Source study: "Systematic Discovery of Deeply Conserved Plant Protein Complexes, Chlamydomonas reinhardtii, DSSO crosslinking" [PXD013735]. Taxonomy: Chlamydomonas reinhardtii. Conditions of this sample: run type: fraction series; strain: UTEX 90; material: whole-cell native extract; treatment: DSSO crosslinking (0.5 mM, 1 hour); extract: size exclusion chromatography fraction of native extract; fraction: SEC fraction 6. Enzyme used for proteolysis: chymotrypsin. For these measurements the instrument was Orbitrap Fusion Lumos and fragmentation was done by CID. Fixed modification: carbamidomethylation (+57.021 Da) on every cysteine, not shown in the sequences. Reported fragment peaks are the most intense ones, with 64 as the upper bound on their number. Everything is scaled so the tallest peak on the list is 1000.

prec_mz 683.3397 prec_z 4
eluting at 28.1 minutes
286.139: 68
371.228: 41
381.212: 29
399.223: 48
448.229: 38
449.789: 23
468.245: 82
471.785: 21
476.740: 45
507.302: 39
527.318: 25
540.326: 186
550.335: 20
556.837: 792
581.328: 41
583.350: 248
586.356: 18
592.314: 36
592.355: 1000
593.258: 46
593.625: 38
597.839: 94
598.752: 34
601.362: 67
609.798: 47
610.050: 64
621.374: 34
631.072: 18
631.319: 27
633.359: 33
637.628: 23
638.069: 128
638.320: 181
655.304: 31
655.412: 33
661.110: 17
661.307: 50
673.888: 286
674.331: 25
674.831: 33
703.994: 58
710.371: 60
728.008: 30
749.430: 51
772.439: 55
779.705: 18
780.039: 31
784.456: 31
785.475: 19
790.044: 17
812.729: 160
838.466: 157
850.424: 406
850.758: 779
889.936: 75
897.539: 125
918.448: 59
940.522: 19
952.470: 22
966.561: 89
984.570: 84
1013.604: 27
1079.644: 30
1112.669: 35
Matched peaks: 448.229: b9 2+, 476.740: b10 2+, 550.335: y4, 593.625: y16 3+, 621.374: y5, 637.628: b19 3+, 661.307: b20 3+, 703.994: b21 3+, 749.430: y6, 779.705: b23 3+, 780.039: b23 3+ isotope, 812.729: b24 3+, 850.424: b25 3+, 850.758: b25 3+ isotope, 889.936: y16 2+, 918.448: y17 2+, 952.470: b10
Interpretation: PKAAPTEEAGPSGRTEDDTAQARVIY
Confidence: strong
Monoisotopic mass: 2729.3257 Da
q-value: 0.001
Source protein: Uncharacterized protein (CHLRE_08g368500v5, A8J450)
Precursor neutral mass: 2729.330 Da
Order not shown by the fragments: P1-A9, P11-T19